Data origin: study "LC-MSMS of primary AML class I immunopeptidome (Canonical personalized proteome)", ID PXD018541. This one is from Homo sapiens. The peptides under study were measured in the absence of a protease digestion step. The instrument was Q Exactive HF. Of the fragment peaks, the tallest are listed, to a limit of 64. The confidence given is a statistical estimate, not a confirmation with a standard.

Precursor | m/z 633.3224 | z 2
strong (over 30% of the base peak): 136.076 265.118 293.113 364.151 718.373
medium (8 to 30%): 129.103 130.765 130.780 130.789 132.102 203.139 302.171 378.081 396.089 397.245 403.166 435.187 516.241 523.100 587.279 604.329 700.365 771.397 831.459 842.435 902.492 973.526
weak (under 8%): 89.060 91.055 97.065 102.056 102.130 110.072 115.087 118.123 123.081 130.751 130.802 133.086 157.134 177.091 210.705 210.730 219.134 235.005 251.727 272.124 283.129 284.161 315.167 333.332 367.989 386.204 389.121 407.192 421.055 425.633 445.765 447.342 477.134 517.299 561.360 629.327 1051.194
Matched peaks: 136.076: imm(Y), 293.113: b2, 265.118: a2, 364.151: b3, 718.373: y7, 831.459: y8, 700.365: y7-18, 132.102: y1, 973.526: y10, 902.492: y9, 435.187: b4, 203.139: y2, 604.329: y6, 386.204: internal ALNS, 407.192: a4, 517.299: y5, 272.124: internal EAA, 315.167: internal LNS, 102.056: imm(E)
Assignment: YEAALNSKDAAL [99%]
Formula: C55H88N14O20
Precursor error: +0.2 ppm
Share of listed intensity explained: 61%
Bond coverage: 8 of 11
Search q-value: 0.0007
Stretches of unproven order: Y1-E2, K8-A10